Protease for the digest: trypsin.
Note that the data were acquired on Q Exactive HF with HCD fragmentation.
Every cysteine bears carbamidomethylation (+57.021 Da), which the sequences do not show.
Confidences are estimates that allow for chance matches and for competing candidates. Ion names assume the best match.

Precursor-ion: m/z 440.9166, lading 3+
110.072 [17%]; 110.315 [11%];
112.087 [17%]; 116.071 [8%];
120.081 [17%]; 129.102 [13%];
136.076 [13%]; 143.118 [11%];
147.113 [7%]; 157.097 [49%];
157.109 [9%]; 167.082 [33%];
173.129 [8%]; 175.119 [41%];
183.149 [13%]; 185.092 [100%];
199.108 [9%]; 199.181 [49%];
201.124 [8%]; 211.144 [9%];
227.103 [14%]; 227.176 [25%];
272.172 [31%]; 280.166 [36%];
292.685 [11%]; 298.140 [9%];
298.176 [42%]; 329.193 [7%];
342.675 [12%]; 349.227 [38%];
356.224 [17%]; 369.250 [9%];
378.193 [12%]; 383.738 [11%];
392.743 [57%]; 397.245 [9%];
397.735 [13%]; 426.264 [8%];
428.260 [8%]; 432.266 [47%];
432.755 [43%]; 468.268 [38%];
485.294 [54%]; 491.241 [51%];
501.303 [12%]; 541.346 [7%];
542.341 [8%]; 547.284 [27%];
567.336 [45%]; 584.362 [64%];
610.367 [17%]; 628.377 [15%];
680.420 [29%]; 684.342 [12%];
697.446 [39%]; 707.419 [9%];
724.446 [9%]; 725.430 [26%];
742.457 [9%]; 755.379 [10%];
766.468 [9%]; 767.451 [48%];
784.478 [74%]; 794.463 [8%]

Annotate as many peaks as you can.
immonium H = 110.072 | immonium R-NH3 = 112.087 | y1-H2O = 157.109 | y1 = 175.119 | a2 = 199.181 | b2 = 227.176 | y6^2 = 342.675 | y7^2 = 378.193 | y9^2 = 491.241 | y5 = 547.284 | y6 = 684.342 | y7 = 755.379

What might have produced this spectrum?
ILLPEAHDGLSR (prob. 0.99)

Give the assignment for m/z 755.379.
m/z: 755.379 | Ion: y7 | Description: the last 7 residues (AHDGLSR), charge 1+

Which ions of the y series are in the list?
y1, y5, y6, y7 and y9.

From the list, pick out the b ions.
b2.

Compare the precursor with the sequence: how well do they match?
Since the calculated m/z is 440.9139, the error works out to +6.2 ppm.